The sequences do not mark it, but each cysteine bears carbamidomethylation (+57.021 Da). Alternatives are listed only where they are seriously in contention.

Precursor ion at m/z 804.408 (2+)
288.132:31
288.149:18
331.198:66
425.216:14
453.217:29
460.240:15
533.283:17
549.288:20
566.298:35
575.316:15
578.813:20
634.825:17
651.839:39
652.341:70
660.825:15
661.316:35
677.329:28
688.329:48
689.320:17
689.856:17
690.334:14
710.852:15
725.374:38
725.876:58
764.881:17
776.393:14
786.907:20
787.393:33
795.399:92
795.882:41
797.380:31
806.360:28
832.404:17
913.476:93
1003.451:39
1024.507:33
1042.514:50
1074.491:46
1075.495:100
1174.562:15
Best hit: GTFFIEPKPMEPSK - 0.99
PTMs: none
Theoretical neutral mass: 1606.8065 Da
Explained intensity: 52%
Cleavages seen: 8 of 13
Measured neutral mass: 1606.801 Da
Stretches of unproven order: G1-T2, P7-K8, P9-M10, P12-K14
Matched peaks: {"y8": 913.476, "parent-18^2": 795.399, "y3": 331.198, "y12^2 13C": 725.876, "y9": 1042.514, "y6": 688.329, "parent-17^2": 795.882, "y11^2": 651.839, "y12^2": 725.374, "b5": 566.298, "y9-18": 1024.507, "b3-18": 288.132, "b4": 453.217, "b6-18": 677.329, "y4": 460.240, "a4": 425.216}

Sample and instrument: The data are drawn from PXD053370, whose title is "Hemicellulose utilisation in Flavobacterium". This one is from Flavobacterium sp. F52. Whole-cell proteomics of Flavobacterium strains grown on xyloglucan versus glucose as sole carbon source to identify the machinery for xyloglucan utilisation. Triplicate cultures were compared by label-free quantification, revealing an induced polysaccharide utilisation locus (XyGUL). Recorded for this sample: strain: DSM2064 (UW101); material: whole cells; medium: minimal A medium with glucose. Proteins were cut into peptides with trypsin. Instrument | Orbitrap Fusion.